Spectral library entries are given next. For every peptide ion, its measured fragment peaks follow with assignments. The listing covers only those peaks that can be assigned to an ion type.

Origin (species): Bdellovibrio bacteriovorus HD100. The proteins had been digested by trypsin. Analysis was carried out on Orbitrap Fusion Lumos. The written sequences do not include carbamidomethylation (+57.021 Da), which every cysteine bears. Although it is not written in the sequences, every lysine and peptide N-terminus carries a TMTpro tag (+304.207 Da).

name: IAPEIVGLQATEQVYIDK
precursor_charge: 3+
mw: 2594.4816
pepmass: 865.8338
ions:
- [200.102, 5, "int QA"]
- [231.097, 4, "int TE"]
- [242.149, 7, "int LQ"]
- [258.108, 5, "int EQ"]
- [270.180, 4, "int IVG"]
- [283.139, 10, "int QAT-H2O"]
- [299.170, 12, "int GLQ"]
- [301.150, 4, "int QAT"]
- [305.213, 9, "whole tag"]
- [359.155, 10, "int TEQ"]
- [370.206, 6, "int GLQA"]
- [390.303, 5, "a1"]
- [398.238, 6, "int VGLQ"]
- [418.298, 28, "b1"]
- [451.319, 57, "y1"]
- [489.335, 51, "b2"]
- [566.346, 84, "y2"]
- [679.429, 55, "y3"]
- [687.433, 3, "a4"]
- [715.430, 72, "b4"]
- [800.518, 8, "a5"]
- [810.502, 4, "b5-H2O"]
- [828.513, 83, "b5"]
- [842.492, 100, "y4"]
- [927.581, 61, "b6"]
- [941.559, 25, "y5"]
- [984.602, 58, "b7"]
- [1052.587, 7, "y6-NH3"]
- [1069.624, 9, "y6"]
- [1097.686, 40, "b8"]
- [1198.659, 4, "y7"]
- [1199.665, 5, "y7 M+1"]
- [1225.745, 15, "b9"]
- [1296.782, 6, "b10"]
- [1299.708, 6, "y8"]
- [1370.740, 5, "y9"]
How sure: almost certain

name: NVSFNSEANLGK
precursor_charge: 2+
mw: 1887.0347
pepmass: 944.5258
ions:
- [305.214, 22, "whole tag"]
- [419.257, 88, "b1"]
- [451.320, 41, "y1"]
- [490.331, 39, "a2"]
- [508.341, 100, "y2"]
- [518.326, 71, "b2"]
- [587.345, 8, "b3-H2O"]
- [605.356, 47, "b3"]
- [621.426, 48, "y3"]
- [718.442, 6, "y4-NH3"]
- [724.434, 13, "a4"]
- [734.417, 6, "b4-H2O"]
- [735.470, 43, "y4"]
- [752.425, 36, "b4"]
- [806.505, 60, "y5"]
- [838.479, 7, "a5"]
- [866.468, 41, "b5"]
- [936.012, 66, "parent-NH3 2+"]
- [953.498, 20, "b6"]
- [1022.580, 35, "y7"]
- [1054.550, 14, "a7"]
- [1082.543, 51, "b7"]
- [1136.616, 25, "y8"]
- [1153.580, 36, "b8"]
- [1250.607, 9, "b9-NH3"]
- [1267.623, 62, "b9"]
- [1283.689, 12, "y9"]
- [1352.702, 10, "y10-H2O"]
- [1370.720, 42, "y10"]
- [1380.707, 27, "b10"]
- [1437.730, 18, "b11"]
- [1469.793, 13, "y11"]
How sure: almost certain